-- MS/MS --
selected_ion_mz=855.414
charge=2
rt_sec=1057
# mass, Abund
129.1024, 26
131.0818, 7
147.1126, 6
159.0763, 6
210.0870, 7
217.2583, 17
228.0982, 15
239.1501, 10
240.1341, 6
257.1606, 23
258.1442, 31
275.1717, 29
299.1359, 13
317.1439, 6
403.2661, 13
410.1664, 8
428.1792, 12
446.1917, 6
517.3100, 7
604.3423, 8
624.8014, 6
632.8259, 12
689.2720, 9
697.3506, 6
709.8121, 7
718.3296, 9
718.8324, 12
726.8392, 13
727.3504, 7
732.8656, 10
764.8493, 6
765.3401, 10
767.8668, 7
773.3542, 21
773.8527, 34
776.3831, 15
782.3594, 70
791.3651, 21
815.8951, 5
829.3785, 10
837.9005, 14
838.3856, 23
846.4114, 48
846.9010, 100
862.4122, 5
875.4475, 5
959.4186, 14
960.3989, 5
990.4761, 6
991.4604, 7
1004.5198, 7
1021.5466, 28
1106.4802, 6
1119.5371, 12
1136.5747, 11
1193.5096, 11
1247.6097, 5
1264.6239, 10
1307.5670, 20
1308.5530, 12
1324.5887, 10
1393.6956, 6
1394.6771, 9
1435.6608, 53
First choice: GTSAEQDNRFSNKQK
P(correct): 99%
Could also be: n/a
Modified residues: none; Chemical formula: C69H112N24O27; Calculated mass: 1708.8129 Da; Explained intensity: 77%; Cleavages seen: 12 of 14; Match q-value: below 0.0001; Protein's organism: Mus musculus; Observed mass: 1708.813 Da; Stretches of unproven order: G1-T2, N8-R9
Fragment annotation: y1-H2O (129.1024), a2 (131.0818), y1 (147.1126), b2 (159.0763), b3-H2O (228.0982), y2-H2O (257.1606), y2-NH3 (258.1442), y2 (275.1717), b4-H2O (299.1359), b4 (317.1439), y3 (403.2661), b5-H2O (428.1792), b5 (446.1917), y4 (517.3100), y5 (604.3423), y10 2+ (632.8259), b7 (689.2720), y11 2+ (697.3506), b13-NH3 2+ (709.8121), b13 2+ (718.3296), b13 2+ iso1 (718.8324), y12 2+ (732.8656), y13-NH3 2+ (767.8668), b14-H2O 2+ (773.3542), b14-NH3 2+ (773.8527), y13 2+ (776.3831), b14 2+ (782.3594), precursor-H2O 2+ (846.4114), precursor-NH3 2+ (846.9010), b9 (959.4186), y8-NH3 (1004.5198), y8 (1021.5466), b10 (1106.4802), y9-NH3 (1119.5371), y9 (1136.5747), b11 (1193.5096), y10-NH3 (1247.6097), y10 (1264.6239), b12 (1307.5670), y11 (1393.6956), b13 (1435.6608)

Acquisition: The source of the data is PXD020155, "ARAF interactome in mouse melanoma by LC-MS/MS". Organism(s): Mus musculus. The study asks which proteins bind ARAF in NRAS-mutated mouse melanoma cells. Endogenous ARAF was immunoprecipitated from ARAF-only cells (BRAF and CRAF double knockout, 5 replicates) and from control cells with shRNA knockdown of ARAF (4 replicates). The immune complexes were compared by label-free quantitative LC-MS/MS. Sample details: strain: NRAS-mutated mouse melanoma cells; material: cultured melanoma cells; medium: HAM F-12 with 10% fetal bovine serum; extract: anti-ARAF immunoprecipitation, on-bead tryptic digest. Cleavage enzyme: trypsin. The spectra come from Q Exactive HF-X, and fragmentation was by HCD.